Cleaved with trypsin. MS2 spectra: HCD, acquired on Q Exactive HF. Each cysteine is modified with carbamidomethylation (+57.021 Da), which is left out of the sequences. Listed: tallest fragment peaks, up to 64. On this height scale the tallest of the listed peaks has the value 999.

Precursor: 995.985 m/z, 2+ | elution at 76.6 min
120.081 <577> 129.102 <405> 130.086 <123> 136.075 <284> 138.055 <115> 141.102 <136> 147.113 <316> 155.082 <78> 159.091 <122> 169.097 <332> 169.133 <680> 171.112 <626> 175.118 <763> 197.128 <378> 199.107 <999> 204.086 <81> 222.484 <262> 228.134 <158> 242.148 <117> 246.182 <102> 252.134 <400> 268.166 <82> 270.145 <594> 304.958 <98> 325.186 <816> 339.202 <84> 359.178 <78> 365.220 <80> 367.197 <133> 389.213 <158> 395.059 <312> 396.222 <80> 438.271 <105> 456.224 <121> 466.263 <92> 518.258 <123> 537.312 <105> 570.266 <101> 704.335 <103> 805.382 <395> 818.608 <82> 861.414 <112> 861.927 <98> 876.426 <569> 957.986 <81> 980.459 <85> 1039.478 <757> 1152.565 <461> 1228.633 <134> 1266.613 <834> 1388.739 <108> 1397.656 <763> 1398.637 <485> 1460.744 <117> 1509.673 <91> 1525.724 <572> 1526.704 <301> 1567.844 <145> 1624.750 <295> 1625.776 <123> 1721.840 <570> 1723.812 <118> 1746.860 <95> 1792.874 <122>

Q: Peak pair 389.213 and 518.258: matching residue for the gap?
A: The peaks are 129.045 apart, matching glutamate (E) with residue mass 129.043.

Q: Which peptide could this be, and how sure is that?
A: TPAPVQMNLYATWEVDR
Assignment confidence: 99%

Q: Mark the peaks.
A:
175.118  y1
389.213  y3
518.258  y4
704.335  y5
805.382  y6
876.426  y7
1039.478  y8
1152.565  y9
1266.613  y10
1397.656  y11
1525.724  y12
1624.750  y13
1721.840  y14
861.414  y14^2+
1792.874  y15
199.107  b2
270.145  b3
367.197  b4
466.263  b5
252.134  b3-H2O
171.112  a2
242.148  a3
339.202  a4
438.271  a5
141.102  internal-PA-CO
169.097  internal-PA
169.133  internal-PV-CO
197.128  internal-PV
228.134  internal-VQ
268.166  internal-APV
325.186  internal-PVQ
365.220  internal-PAPV
396.222  internal-APVQ
456.224  internal-PVQM
570.266  internal-PVQMN
136.075  Y immonium
159.091  W immonium

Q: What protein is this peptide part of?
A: Phosphofurin acidic cluster sorting protein 1 (Pacs1, Q8K212), residues 93 to 109.